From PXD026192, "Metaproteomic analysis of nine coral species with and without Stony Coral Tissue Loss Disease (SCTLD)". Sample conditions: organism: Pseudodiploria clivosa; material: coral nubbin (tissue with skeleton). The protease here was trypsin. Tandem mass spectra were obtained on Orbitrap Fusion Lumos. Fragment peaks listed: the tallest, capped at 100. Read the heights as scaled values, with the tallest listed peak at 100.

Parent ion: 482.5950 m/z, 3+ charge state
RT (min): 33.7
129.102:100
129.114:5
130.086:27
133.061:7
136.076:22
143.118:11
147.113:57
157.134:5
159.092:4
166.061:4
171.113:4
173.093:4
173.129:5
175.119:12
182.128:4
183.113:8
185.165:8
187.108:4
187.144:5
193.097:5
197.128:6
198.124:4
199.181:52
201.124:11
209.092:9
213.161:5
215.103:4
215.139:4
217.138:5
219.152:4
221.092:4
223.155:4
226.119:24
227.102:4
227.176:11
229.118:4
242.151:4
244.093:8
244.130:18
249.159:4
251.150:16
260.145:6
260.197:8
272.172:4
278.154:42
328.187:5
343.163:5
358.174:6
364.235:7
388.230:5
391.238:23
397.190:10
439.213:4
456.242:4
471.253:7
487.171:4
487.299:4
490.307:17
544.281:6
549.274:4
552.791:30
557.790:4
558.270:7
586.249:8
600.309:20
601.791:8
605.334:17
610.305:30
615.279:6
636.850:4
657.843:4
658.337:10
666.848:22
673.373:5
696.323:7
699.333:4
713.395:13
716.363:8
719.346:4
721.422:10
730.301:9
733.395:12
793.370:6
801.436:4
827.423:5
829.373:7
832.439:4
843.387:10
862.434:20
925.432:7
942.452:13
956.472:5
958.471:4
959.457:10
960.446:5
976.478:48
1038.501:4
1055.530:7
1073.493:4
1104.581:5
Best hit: ILDKNEQDVLMK
Confidence: high, 99%
Not ruled out: none
Modified residues: none
Formula: C62H108N16O21S
Monoisotopic mass: 1444.7596 Da
Share of listed intensity explained: 61%
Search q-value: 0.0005
Order not fixed by the main ion series: none
Fragment matches:
ion	m/z
y1	147.11
y2	278.15
y3	391.24
y4	490.31
y5	605.33
y6	733.40
y7	862.43
y8	976.48
y9	1104.58
y9++	552.79
y10++	610.31
y11++	666.85
b2	227.18
b8	956.47
b9	1055.53
y1-H2O	129.10
y1-NH3	130.09
y2-H2O	260.15
y6-NH3	716.36
y8-H2O	958.47
y8-NH3	959.46
y9-NH3++	544.28
y10-NH3++	601.79
y11-H2O++	657.84
y11-NH3++	658.34
a2	199.18
internal VL-CO	185.17
internal DV-CO	187.11
internal LD-CO	201.12
internal VL	213.16
internal DV	215.10
internal LD	229.12
internal NE	244.09
internal DK	244.13
internal DVL	328.19
internal QDV	343.16
internal DKN	358.17